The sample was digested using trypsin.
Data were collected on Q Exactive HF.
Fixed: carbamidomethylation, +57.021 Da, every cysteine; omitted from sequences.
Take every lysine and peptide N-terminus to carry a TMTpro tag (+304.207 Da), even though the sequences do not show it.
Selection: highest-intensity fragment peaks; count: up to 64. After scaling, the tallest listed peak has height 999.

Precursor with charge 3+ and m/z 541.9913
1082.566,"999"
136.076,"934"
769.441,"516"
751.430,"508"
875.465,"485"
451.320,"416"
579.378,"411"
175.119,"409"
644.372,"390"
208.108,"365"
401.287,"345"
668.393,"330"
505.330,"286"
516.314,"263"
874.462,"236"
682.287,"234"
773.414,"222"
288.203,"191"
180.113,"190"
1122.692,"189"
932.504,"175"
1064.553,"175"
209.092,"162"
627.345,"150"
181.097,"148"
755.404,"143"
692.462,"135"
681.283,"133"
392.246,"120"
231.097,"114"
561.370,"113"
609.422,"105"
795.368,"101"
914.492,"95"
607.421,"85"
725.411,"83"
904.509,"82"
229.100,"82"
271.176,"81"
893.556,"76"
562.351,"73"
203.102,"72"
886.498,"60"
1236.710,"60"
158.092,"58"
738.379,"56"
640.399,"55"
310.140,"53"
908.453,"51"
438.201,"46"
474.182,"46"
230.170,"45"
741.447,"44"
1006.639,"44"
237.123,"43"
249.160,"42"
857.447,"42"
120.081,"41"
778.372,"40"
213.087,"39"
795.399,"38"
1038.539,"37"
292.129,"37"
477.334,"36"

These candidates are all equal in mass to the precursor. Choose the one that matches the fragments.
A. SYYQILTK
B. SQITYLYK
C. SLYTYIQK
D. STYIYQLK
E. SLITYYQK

C

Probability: 0.99
Ion assignments: {"136.076": "imm(Y)", "769.441": "b4", "751.430": "b4-H2O", "451.320": "y1", "579.378": "y2", "668.393": "b3", "505.330": "b2", "932.504": "b5", "692.462": "y3", "392.246": "b1", "561.370": "y2-H2O", "914.492": "b5-H2O", "904.509": "a5", "562.351": "y2-NH3", "640.399": "a3", "741.447": "a4", "477.334": "a2"}